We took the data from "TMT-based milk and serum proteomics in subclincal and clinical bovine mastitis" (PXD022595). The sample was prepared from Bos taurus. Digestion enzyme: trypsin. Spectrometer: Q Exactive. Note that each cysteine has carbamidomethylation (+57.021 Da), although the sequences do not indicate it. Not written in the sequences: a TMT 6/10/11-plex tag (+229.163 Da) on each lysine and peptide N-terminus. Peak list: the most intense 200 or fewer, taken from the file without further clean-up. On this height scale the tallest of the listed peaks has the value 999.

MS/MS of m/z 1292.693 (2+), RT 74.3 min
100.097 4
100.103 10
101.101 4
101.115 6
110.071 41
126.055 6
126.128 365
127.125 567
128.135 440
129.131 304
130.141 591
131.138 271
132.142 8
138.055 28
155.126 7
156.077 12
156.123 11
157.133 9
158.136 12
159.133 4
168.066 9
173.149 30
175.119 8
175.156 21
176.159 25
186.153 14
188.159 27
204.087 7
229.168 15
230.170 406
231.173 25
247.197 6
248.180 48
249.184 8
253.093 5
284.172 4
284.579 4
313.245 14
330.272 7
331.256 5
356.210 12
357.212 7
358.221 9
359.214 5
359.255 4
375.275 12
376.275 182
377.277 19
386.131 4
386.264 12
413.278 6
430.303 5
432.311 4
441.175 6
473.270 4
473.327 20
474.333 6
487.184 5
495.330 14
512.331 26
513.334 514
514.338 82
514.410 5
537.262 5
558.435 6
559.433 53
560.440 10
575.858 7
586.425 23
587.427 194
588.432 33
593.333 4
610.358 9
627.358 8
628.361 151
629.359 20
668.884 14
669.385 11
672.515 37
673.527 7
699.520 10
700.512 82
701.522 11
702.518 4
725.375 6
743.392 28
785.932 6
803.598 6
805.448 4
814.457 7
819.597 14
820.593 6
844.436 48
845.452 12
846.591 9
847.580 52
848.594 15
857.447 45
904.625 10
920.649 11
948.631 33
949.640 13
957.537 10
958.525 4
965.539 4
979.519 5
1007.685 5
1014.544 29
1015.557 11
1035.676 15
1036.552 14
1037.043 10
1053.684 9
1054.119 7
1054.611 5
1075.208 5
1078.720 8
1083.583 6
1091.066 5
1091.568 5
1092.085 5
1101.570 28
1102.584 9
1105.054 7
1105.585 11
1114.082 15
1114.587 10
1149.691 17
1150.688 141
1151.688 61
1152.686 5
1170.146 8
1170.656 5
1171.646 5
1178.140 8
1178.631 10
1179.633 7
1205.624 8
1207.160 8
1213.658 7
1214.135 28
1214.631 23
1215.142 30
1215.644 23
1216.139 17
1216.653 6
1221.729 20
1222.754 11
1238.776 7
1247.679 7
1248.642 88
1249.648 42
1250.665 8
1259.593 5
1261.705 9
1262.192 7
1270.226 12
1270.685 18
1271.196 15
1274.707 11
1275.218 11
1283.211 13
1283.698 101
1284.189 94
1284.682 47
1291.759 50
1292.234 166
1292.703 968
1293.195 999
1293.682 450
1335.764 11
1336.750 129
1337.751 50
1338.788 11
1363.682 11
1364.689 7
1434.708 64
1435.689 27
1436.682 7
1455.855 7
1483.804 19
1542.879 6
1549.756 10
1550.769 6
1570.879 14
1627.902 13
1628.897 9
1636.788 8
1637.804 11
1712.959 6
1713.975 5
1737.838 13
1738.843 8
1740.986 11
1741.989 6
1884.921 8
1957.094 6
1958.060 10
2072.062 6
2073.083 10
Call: KIFTSDADFSGITDDHK
Probability correct: 99%
PTMs: only the fixed ones | Elemental formula: C107[13C]12H185N24[15N]3O36 | Explained intensity: 80% | Bonds covered: 16 of 16 | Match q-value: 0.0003 | Residues the ladder does not order: none
Assigned peaks: 376.275 y1, 513.334 y2, 628.361 y3, 743.392 y4, 844.436 y5, 957.537 y6, 1014.544 y7, 1101.570 y8, 1248.642 y9, 1363.682 y10, 1434.708 y11, 1549.756 y12, 1636.788 y13, 1737.838 y14, 1884.921 y15, 587.427 b1, 700.512 b2, 847.580 b3, 948.631 b4, 1035.676 b5, 1150.688 b6, 1221.729 b7, 1336.750 b8, 668.884 b8^2, 1483.804 b9, 1570.879 b10, 785.932 b10^2, 1627.902 b11, 814.457 b11^2, 1740.986 b12, 2072.062 b15, 1036.552 b15^2, 1105.054 b16^2, 359.255 y1-NH3, 610.358 y3-H2O, 725.375 y4-H2O, 1083.583 y8-H2O, 805.448 b11-H2O^2, 559.433 a1, 672.515 a2, 819.597 a3, 1712.959 a12, 1283.698 precursor-H2O^2, 1292.703 precursor^2, 253.093 int DH, 110.071 immonium H, 230.170 whole tag, 126.128 reporter, 127.125 reporter, 128.135 reporter, 129.131 reporter, 130.141 reporter, 131.138 reporter, 132.142 reporter iso1, 231.173 whole tag iso1, 377.277 y1 iso1, 514.338 y2 iso1, 560.440 a1 iso1, 588.432 b1 iso1, 629.359 y3 iso1, 669.385 b8^2 iso1, 949.640 b4 iso1, 1151.688 b6 iso1, 1152.686 b6 iso2, 1249.648 y9 iso1, 1284.189 precursor-H2O^2 iso1, 1284.682 precursor-H2O^2 iso2, 1293.195 precursor^2 iso1, 1337.751 b8 iso1, 1364.689 y10 iso1, 1550.769 y12 iso1, 1628.897 b11 iso1, 1637.804 y13 iso1, 1713.975 a12 iso1, 1738.843 y14 iso1, 1741.989 b12 iso1